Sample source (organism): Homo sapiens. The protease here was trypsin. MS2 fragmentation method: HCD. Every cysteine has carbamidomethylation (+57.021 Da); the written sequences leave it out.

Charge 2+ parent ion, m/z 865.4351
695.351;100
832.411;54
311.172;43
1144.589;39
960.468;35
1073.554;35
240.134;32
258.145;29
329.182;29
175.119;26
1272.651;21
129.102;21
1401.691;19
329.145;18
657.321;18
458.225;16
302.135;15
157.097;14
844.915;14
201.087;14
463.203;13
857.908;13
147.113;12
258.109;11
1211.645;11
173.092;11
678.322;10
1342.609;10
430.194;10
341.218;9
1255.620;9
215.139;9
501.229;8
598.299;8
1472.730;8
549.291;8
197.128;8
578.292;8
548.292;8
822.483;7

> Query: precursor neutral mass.
1728.856 Da, which is the difference m/z − 1.00728 multiplied by 2.

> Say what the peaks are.
175.12 = y(1) +R; 598.30 = y(4) +FFE; 695.35 = y(5) +P; 832.41 = y(6) +H; 960.47 = y(7) +Q; 1073.55 = y(8) +L; 1144.59 = y(9) +A; 1272.65 = y(10) +Q; 1401.69 = y(11) +E; 1472.73 = y(12) +A; 157.10 = b(1) +(carb)-L; 258.15 = b(2) +T; 329.18 = b(3) +A; 458.23 = b(4) +E; 657.32 = b(6) +QA; 678.32 = y(5)-NH3; 1255.62 = y(10)-NH3; 240.13 = b(2)-H2O; 311.17 = b(3)-H2O; 129.10 = a(1); 173.09 = TA internal; 201.09 = AE internal; 258.11 = EQ internal; 302.14 = TAE internal; 329.15 = AEQ internal; 430.19 = TAEQ internal

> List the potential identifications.
(carb)-LTAEQALQHPFFER
ID confidence: 99%
Alternative assignments: nothing close